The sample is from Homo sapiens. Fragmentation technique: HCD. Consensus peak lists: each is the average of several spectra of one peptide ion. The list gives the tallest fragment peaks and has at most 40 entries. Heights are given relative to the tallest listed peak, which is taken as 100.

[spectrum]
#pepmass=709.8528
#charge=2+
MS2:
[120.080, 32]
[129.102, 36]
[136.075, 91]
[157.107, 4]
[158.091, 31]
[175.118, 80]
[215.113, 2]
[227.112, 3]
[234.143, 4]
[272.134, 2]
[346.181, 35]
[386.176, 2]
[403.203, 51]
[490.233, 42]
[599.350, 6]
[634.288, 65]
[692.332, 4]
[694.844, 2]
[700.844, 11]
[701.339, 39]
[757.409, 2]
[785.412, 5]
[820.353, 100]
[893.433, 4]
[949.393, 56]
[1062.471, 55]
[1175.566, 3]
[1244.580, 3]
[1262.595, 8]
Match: RSLLEGEGSSGGGGR
Assignment confidence: very high, 99%
Alternative assignments: n/a
Mods: none; Chemical formula: C55H95N21O23; Intensity explained: 78%; Backbone bonds with an ion: 10 of 14; From protein: Keratin, type I cytoskeletal 10 (KRT10, P13645); Species: Homo sapiens; Stretches of unproven order: G6-E7, G8-S9
What each peak is:
175.118 → y1+
346.181 → y4+
403.203 → y5+
490.233 → y6+
634.288 → y8+
820.353 → y10+
949.393 → y11+
1062.471 → y12+
1175.566 → y13+
1262.595 → y14+
599.350 → b5+
785.412 → b7+
1244.580 → b14+
157.107 → y1-H2O+
158.091 → y1-NH3+
215.113 → y2-NH3+
272.134 → y3-NH3+
386.176 → y5-NH3+
227.112 → b2-NH3+
757.409 → a7+
700.844 → parent-H2O++
701.339 → parent-NH3++